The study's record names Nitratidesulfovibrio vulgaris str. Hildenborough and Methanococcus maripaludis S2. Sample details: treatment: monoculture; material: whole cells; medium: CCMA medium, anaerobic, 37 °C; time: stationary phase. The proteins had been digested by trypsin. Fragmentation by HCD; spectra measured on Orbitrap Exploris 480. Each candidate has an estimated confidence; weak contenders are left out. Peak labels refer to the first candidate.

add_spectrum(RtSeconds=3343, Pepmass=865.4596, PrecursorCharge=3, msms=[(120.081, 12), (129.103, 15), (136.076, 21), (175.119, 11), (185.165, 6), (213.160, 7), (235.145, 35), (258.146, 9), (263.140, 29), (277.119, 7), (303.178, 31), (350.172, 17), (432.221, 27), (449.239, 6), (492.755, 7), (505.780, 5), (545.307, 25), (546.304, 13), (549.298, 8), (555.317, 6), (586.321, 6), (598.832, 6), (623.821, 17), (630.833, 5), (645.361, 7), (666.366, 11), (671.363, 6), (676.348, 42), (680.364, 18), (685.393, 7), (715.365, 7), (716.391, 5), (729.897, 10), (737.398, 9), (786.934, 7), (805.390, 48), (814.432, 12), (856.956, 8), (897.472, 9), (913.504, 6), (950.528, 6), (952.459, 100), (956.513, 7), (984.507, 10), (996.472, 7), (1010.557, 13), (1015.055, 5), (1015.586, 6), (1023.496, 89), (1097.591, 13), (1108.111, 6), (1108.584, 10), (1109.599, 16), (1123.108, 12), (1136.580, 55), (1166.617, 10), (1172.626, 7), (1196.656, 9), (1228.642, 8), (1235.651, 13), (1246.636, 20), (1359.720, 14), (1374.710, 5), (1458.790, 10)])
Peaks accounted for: 175.119 is y1 | 303.178 is y3 | 432.221 is y4 | 545.307 is y5 | 676.348 is y6 | 805.390 is y7 | 952.459 is y8 | 1023.496 is y9 | 1136.580 is y10 | 1235.651 is y11 | 1123.108 is y21++ | 1166.617 is y22++ | 263.140 is b2 | 350.172 is b3 | 645.361 is b6 | 1246.636 is b12 | 623.821 is b12++ | 1359.720 is b13 | 680.364 is b13++ | 1458.790 is b14 | 729.897 is b14++ | 671.363 is b13-H2O++ | 235.145 is a2 | 185.165 is int(IV-CO) | 213.160 is int(IV) | 258.146 is int(EK) | 277.119 is int(FE) | 120.081 is immonium F | 136.076 is immonium Y
Best match: VYSPVVEKGTADIVLAFEMLEGAR
Conf.: 0.99
Mods: none
Chemical formula: C117H188N28O36S
Theoretical neutral mass: 2593.3462 Da
Bonds covered: 14 of 23
From protein: Indolepyruvate oxidoreductase subunit beta 2 (iorB2, Q6LZB5)
Observed mass: 2593.357 Da